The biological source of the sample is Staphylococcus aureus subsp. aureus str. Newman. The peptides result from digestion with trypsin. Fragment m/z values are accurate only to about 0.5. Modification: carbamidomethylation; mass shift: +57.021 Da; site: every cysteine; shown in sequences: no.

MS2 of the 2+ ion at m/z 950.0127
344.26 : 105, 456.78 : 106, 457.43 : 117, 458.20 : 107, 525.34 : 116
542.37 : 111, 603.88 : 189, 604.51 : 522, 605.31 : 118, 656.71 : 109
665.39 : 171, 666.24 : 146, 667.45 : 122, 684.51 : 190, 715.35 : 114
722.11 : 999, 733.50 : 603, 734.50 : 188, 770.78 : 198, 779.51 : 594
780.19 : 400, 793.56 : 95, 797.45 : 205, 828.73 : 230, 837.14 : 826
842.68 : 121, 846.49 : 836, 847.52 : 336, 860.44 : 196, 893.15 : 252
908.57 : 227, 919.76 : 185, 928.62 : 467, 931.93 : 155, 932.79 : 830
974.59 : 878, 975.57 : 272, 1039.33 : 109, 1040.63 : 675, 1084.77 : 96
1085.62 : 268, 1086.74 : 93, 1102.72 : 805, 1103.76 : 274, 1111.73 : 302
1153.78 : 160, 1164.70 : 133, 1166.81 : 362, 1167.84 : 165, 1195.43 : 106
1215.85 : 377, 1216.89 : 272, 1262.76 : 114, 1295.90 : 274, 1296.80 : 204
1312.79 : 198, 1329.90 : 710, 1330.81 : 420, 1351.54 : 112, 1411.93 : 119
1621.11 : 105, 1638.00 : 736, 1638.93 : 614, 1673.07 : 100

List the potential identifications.
* LIDDINLQKLENLDSR 99%

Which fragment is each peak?
b4 457.43; a5 542.37; y5 604.51; y5 isotope 605.31; b6 684.51; y12^2+ 722.11; y6 733.50; y6 isotope 734.50; y13^2+ or b7-H2O 779.51; b7 797.45; y14^2+ 837.14; y7 846.49; y7 isotope 847.52; b8-NH3 908.57; y8 974.59; y8 isotope 975.57; y9-H2O 1084.77; y9 1102.72; y9 isotope 1103.76; b10 1166.81; b10 isotope 1167.84; y10 1215.85; y10 isotope 1216.89; b11 1295.90; b11 isotope 1296.80; y11-NH3 1312.79; y11 1329.90; y11 isotope 1330.81; b14 1638.00; b14 isotope 1638.93; y14 1673.07

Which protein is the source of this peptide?
Uncharacterized protein (NWMN_1374, A0A0H3KCT4), residues 7 to 22.

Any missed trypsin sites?
1 skipped, after K9.